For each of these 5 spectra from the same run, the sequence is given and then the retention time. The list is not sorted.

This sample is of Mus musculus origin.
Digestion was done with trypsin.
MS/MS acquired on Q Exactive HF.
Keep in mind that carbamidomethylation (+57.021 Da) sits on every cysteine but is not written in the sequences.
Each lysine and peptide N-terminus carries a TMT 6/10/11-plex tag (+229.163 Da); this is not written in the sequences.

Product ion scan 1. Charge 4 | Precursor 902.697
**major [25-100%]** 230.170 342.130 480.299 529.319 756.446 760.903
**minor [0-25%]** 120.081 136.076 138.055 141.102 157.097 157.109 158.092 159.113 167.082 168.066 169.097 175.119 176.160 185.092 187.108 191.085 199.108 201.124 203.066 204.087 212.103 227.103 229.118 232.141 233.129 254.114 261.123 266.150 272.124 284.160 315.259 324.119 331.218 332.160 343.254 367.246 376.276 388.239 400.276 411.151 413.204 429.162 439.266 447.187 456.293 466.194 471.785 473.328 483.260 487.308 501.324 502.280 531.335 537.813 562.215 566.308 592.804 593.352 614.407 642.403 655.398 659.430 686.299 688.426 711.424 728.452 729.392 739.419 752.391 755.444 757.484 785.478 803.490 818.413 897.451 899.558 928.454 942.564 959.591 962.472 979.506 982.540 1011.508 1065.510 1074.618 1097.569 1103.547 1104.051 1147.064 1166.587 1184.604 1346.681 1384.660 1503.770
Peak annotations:
ion	m/z
y1	175.12
y4	456.29
y5	593.35
y8	959.59
y8(2+)	480.30
y9	1074.62
y9(2+)	537.81
y13(2+)	760.90
y14(2+)	818.41
y16(2+)	897.45
y18(2+)	1011.51
y20(2+)	1103.55
y21(2+)	1147.06
b1	343.25
b2	400.28
b3	529.32
b4	642.40
b5	756.45
b7	982.54
b8	1097.57
b9	1184.60
y1-18	157.11
y1-17	158.09
y4-17	439.27
y8-17	942.56
y8-17(2+)	471.79
y13-17	1503.77
y13-17(2+)	752.39
b5-17	739.42
b9-18	1166.59
b11-18	1384.66
a1	315.26
a3	501.32
a4	614.41
a5	728.45
int(PA-28)	141.10
int(SP-28)	157.10
int(SV-28)	159.11
int(SP-18)	167.08
int(PA)	169.10
int(SP)	185.09
int(SV)	187.11
int(PE-28)	199.11
int(VE-28)	201.12
int(DS)	203.07
int(NP)	212.10
int(PE)	227.10
int(VE)	229.12
int(PY-28)	233.13
int(SPS-18)	254.11
int(PY)	261.12
int(PSV-18)	266.15
int(SPS)	272.12
int(PSV)	284.16
int(PED-18)	324.12
int(PYA)	332.16
int(PED)	342.13
int(PIR)	367.25
int(PSVE)	413.20
int(PEDS)	429.16
int(DPYA)	447.19
int(PYADD)	562.22
imm(Y)	136.08
whole tag	230.17
y20(2+) 13C	1104.05
ID: IGELNPEDSMSPSVEASDPYADDPIRHPALR
Match confidence: very high
Other contenders: none
Eluted at 77.4 min

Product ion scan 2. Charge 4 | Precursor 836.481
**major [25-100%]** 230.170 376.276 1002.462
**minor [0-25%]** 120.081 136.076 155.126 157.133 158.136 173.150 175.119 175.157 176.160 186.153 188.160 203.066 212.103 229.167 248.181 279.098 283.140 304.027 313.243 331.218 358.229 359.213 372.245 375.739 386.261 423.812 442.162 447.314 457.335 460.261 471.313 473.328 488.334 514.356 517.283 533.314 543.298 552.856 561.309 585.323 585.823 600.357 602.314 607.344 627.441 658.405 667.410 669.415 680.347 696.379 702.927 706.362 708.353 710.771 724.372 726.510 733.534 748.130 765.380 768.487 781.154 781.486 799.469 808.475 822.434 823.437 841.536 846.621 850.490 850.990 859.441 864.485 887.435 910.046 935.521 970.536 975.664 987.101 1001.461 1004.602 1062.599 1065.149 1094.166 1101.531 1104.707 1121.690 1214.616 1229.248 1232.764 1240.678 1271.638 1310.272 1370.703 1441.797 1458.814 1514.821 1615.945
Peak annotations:
ion	m/z
y1	376.28
y2	733.53
y3	846.62
y3(2+)	423.81
y4	975.66
y4(2+)	488.33
y5	1104.71
y5(2+)	552.86
y6	1232.76
y7(2+)	667.41
y8(2+)	702.93
y10	1615.95
y10(2+)	808.48
y11(2+)	987.10
y11(3+)	658.41
y13(2+)	1065.15
y14(2+)	1121.69
y14(3+)	748.13
y15(3+)	781.15
y17(2+)	1310.27
b1	359.21
b2	460.26
b3	561.31
b4	724.37
b5	887.44
b6	1002.46
b7	1101.53
b8	1214.62
b9	1271.64
b10	1370.70
b11(2+)	864.49
y10-18(2+)	799.47
b3-18	543.30
b4-18	706.36
a1	331.22
a3	533.31
a4	696.38
a5	859.44
int(PN)	212.10
int(YD)	279.10
int(PNA)	283.14
int(YYD)	442.16
int(VK)	457.34
int(GVK)	514.36
int(LGVK)	627.44
imm(Y)	136.08
whole tag	230.17
ID: ETTYYDVLGVKPNATQEELKK
Match confidence: very high
Other contenders: none
Eluted at 73.1 min

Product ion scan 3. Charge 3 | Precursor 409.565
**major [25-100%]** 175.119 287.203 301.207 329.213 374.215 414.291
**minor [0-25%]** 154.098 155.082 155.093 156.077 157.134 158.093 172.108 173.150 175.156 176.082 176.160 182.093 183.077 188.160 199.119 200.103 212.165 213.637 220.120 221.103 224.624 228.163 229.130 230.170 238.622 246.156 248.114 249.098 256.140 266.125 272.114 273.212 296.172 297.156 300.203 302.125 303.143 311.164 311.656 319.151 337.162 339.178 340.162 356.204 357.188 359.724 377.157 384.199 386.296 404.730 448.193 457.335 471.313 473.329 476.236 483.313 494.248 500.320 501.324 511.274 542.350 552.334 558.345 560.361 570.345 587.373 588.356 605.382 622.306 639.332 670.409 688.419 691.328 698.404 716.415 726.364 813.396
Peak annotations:
ion	m/z
y1	175.12
y2	246.16
y3	374.22
y4	511.27
y4(2+)	256.14
y5	639.33
y6	726.36
y7	813.40
b1	301.21
b2	414.29
b3	501.32
b4	588.36
b5	716.42
y1-17	158.09
y2-17	229.13
y3-18	356.20
y3-17	357.19
y4-17	494.25
y5-17	622.31
y5-17(2+)	311.66
b3-18	483.31
b4-18	570.35
b5-18	698.40
a1	273.21
a2	386.30
a3	473.33
a4	560.36
a5	688.42
int(QA-28)	172.11
int(QA)	200.10
int(QH)	266.13
int(HQA)	337.16
whole tag	230.17
ID: ALSSQHQAR
Match confidence: very high
Other contenders: none
Eluted at 14.2 min

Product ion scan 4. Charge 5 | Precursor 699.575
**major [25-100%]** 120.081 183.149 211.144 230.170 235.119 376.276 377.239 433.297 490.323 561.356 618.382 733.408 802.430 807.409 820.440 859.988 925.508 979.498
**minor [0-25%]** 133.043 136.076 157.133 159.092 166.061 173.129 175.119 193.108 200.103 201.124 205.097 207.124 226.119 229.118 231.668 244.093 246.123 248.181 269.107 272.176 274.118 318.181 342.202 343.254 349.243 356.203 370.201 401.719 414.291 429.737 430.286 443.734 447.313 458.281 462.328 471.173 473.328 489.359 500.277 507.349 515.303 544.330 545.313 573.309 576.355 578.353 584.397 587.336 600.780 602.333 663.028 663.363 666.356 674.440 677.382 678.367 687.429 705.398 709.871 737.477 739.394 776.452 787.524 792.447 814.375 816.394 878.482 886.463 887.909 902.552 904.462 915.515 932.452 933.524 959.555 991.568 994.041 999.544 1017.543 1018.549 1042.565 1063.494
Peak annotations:
ion	m/z
y1	376.28
y2	433.30
y3	561.36
y4	674.44
y5	787.52
y6	902.55
y8(2+)	687.43
y11(2+)	859.99
y12(2+)	925.51
y13(2+)	994.04
y13(3+)	663.03
y14(2+)	1042.57
b1	377.24
b2	490.32
b3	618.38
b4	733.41
b5	820.44
b6	933.52
y3-17	544.33
b5-18	802.43
b6-18	915.52
a1	349.24
a2	462.33
a5	792.45
int(SI-28)	173.13
int(SI)	201.12
int(FG)	205.10
int(PH-28)	207.12
int(DL)	229.12
int(PH)	235.12
int(QD)	244.09
int(HM)	269.11
int(IFG)	318.18
int(DLI)	342.20
int(DNK)	587.34
imm(F)	120.08
imm(C(cam))	133.04
whole tag	230.17
y13(3+) 13C	663.36
ID: FIQDSIFGLCPHMTEDNKDLIQGK
Match confidence: very high
Other contenders: none
Eluted at 94.1 min

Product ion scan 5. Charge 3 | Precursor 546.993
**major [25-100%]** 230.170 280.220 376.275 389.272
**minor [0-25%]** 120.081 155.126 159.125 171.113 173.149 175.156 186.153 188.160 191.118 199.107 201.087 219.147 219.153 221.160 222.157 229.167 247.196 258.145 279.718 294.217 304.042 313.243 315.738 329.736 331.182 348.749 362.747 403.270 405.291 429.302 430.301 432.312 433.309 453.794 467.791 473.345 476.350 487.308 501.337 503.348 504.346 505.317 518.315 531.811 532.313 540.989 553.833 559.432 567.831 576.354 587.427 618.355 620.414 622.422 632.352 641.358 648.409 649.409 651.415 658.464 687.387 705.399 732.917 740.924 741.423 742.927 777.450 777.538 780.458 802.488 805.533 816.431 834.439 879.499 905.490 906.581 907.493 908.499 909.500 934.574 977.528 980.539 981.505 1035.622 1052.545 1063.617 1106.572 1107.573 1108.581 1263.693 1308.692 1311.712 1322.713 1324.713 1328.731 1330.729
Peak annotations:
ion	m/z
y1	376.28
y2	505.32
y3	576.35
y4	705.40
y5	834.44
y6	981.51
y7	1052.55
b1	587.43
b1(2+)	294.22
b2	658.46
b2(2+)	329.74
b3	805.53
b3(2+)	403.27
b4	934.57
b4(2+)	467.79
b5	1063.62
b5(2+)	532.31
b6(2+)	567.83
b7	1263.69
b7(2+)	632.35
y2-18	487.31
y4-18	687.39
y5-18	816.43
a1	559.43
a3	777.54
a4	906.58
a5	1035.62
parent-18(3+)	540.99
imm(F)	120.08
whole tag	230.17
ID: KAFEEAEK
Match confidence: very high
Other contenders: none
Eluted at 45.0 min